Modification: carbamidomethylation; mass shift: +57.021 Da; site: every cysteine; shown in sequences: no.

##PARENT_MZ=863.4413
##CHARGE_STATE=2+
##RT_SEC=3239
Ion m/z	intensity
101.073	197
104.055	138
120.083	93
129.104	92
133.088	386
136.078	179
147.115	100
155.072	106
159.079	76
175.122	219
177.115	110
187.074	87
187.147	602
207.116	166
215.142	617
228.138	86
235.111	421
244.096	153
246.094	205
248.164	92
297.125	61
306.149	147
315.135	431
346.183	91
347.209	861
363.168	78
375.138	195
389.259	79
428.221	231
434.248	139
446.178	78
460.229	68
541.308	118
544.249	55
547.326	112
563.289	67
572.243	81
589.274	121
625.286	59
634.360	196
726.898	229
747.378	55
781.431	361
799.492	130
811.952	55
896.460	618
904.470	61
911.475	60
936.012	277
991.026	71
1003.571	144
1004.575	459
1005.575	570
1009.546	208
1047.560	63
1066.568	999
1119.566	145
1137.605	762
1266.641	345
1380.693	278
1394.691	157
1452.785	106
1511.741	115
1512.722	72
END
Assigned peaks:
104.06 immonium M
120.08 immonium F
159.08 internal SA
175.12 y1
187.15 a2
215.14 b2
244.10 internal NE
246.09 internal MN
297.13 internal NEA-H2O
315.14 internal NEA
346.18 b3
375.14 internal MNE
389.26 y3
446.18 internal MNEA
460.23 b4
547.33 y5
572.24 b5-NH3
589.27 b5
634.36 y6
781.43 y7
896.46 y8
1009.55 y9
1066.57 y10
1137.61 y11
1266.64 y12
1380.69 y13
1511.74 y14
Shortlist:
1. TLMNEAGLDFSSATIR (0.99)
Mods: none; Chemical formula: C73H120N20O26S; Theoretical neutral mass: 1724.8403 Da; Mass error: +16.0 ppm; Intensity explained: 53%; Bond coverage: 12 of 15; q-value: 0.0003; Order not fixed by the main ion series: T1-L2, S12-A13, T14-I15
Another precursor seems to contribute: YAVGAFNTNNLEWTK, charge 2, m/z 864.43; its peaks: y1 147.12, b2 235.11, y2 248.16, y3 434.25, y4 563.29, y7 904.47, y9 1119.57, y12 1394.69

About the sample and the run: Experimental condition: material: bacterial cells; medium: meat simulation medium; time: exponential growth phase. Enzyme: trypsin. The measurements used Q Exactive HF-X as the mass spectrometer and HCD for fragmentation.